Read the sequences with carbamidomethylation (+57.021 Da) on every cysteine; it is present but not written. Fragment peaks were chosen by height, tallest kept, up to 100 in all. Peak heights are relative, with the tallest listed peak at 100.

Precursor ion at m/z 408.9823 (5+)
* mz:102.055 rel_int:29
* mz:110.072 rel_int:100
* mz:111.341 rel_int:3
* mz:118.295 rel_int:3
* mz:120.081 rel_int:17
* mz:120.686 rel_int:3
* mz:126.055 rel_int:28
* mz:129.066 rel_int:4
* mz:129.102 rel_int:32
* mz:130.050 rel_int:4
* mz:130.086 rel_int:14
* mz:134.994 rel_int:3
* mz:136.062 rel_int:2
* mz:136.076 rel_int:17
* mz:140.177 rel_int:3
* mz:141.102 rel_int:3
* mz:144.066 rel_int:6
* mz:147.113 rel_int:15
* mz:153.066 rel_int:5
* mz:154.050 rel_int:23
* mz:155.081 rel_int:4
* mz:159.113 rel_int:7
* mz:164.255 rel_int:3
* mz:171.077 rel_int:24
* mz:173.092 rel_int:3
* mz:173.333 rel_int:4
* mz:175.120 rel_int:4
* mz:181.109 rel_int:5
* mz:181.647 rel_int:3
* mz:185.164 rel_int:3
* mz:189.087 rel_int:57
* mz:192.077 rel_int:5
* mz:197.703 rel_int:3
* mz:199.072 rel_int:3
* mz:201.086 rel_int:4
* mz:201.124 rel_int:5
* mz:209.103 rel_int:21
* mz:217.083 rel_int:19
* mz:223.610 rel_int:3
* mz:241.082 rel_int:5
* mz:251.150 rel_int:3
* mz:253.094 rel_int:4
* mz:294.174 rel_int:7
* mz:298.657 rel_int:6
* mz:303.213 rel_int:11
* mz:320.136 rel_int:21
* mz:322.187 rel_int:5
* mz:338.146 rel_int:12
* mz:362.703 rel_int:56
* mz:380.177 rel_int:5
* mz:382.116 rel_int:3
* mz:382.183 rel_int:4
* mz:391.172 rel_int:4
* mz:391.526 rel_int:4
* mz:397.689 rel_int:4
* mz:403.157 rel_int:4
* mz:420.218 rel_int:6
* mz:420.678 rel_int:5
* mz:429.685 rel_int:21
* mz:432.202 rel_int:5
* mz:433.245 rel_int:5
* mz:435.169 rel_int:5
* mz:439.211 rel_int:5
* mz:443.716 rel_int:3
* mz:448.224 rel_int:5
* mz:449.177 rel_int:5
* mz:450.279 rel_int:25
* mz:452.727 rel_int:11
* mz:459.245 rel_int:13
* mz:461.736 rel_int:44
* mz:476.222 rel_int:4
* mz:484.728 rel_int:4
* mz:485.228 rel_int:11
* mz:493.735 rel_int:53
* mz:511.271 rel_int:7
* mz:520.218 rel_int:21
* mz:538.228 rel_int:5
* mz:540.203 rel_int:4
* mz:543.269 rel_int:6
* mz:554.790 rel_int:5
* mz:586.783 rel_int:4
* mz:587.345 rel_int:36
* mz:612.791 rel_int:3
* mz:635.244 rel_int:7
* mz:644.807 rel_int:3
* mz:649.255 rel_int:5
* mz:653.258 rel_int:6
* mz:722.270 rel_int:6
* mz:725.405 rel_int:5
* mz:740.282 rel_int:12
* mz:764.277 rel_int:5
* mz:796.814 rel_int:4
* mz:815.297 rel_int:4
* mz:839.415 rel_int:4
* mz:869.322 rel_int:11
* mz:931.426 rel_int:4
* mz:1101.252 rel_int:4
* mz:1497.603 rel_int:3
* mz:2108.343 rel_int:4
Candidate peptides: {"SEEAHAEDSVM[+15.9949]DHHFRK": 0.98}
Error: -0.2 ppm
Intensity explained: 61%
From protein: SERPINE1 mRNA-binding protein 1 (SERBP1, Q8NC51)
Residues: 330-346
Measured neutral mass: 2039.875 Da
Identified fragments:
- y1, 147.113
- y2, 303.213
- y3, 450.279
- y4, 587.345
- y4^2, 294.174
- y5^2, 362.703
- y6, 839.415
- y6^2, 420.218
- y7^2, 493.735
- y8^2, 543.269
- y9^2, 586.783
- y9^3, 391.526
- b2, 217.083
- b8, 869.322
- b8^2, 435.169
- y1-H2O, 129.102
- y1-NH3, 130.086
- y7-CH4SO^2, 461.736
- y7-H2O^2, 484.728
- y7-NH3^2, 485.228
- y8-CH4SO^2, 511.271
- b2-H2O, 199.072
- a2, 189.087
- internal EA-CO, 173.092
- internal AH-CO, 181.109
- internal EA, 201.086
- internal AH, 209.103
- internal DH, 253.094
- internal EAH-H2O, 320.136
- internal EAH, 338.146
- imm(E), 102.055
- imm(H), 110.072
- imm(F), 120.081

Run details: Biological source: Homo sapiens. Sample conditions: method: Q Exactive, LC-MS/MS. The digestion used trypsin. Method used for fragmentation: HCD.